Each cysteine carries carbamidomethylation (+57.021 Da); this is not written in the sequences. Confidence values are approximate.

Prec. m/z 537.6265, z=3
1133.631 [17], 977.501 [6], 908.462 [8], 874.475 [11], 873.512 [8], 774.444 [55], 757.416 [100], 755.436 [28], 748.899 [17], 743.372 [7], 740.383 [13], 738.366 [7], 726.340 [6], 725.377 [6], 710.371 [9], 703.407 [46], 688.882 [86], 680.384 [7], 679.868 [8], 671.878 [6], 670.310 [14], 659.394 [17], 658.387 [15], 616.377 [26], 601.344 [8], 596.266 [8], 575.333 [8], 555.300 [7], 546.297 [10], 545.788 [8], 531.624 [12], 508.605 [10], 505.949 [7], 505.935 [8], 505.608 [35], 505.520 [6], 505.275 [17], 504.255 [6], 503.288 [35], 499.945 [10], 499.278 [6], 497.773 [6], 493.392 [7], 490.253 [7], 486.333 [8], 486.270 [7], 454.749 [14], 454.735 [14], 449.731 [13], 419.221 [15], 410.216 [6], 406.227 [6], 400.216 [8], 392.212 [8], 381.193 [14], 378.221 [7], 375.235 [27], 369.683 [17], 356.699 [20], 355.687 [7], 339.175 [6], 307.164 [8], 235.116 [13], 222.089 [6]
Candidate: PHSRPYVASLQLSR
Certainty: confident, 99%
Alternatives: none in contention
Modified residues: none | Molecular formula: C71H115N23O20 | Precursor error: -6.9 ppm | Organism: Mus musculus
Annotated peaks:
y3 +LSR	375.24
y4 +Q	503.29
y5 +L	616.38
y6 +S	703.41
y7 +A	774.44
y8 +V	873.51
y10 +PY	1133.63
y12++ +SR	688.88
y13++ +H	757.42
y13+++	505.28
b2 +PH	235.12
b6	738.37
b6++	369.68
b7++ +V	419.22
b8 +A	908.46
b8++	454.74
y4-NH3	486.27
y12-H2O++	679.87
y12-NH3++	680.38
y13-NH3++	748.90
b7-H2O++	410.22
b9-H2O	977.50
b10-H2O++	545.79
b13-NH3++	710.37
parent-H2O+++	531.62
internal-ASLQ	400.22
internal-SRPY	504.26

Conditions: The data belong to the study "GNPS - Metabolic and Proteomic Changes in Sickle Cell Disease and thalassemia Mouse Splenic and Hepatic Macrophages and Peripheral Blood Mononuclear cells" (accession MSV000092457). Material from Mus musculus was analysed. Macrophages isolated from spleen and liver, plus peripheral blood mononuclear cells, from mice; metabolomic and proteomic LC-MS on a timsTOF Pro 2. Recorded for this sample: material: spleen macrophages; health: beta-thalassemia; genotype: Hbbth3/+ (heterozygous beta1/beta2 globin deletion). Proteolysis was carried out with trypsin. Acquired on timsTOF Pro 2.